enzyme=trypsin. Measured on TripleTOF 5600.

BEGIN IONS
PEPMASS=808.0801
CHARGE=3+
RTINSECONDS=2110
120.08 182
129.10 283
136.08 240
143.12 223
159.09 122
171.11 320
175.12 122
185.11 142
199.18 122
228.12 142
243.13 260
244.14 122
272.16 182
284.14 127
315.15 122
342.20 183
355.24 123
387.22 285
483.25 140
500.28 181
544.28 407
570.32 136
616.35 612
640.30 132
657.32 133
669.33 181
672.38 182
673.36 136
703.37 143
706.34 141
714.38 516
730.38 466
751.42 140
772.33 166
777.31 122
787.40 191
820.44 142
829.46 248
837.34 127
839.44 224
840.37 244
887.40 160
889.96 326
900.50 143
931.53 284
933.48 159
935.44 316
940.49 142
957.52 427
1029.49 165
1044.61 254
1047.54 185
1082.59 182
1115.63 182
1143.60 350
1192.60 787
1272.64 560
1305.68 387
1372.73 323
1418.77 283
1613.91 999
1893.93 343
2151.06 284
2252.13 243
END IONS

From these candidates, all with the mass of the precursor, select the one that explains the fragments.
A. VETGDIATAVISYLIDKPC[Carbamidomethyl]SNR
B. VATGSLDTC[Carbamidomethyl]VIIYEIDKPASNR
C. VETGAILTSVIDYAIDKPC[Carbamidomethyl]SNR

Answer: B

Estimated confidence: 0.99
Fragment annotation:
  1192.60 y10
  544.28 y5
  1305.68 y11
  1893.93 y16
  889.96 y15++
  171.11 b2
  2151.06 y19
  1418.77 y12
  2252.13 y20
  136.08 imm. Y
  839.44 y14++
  143.12 a2
  787.40 y7
  1047.54 y18++
  672.38 y6
  272.16 b3
  887.40 b9-H2O
  900.50 y8
  175.12 y1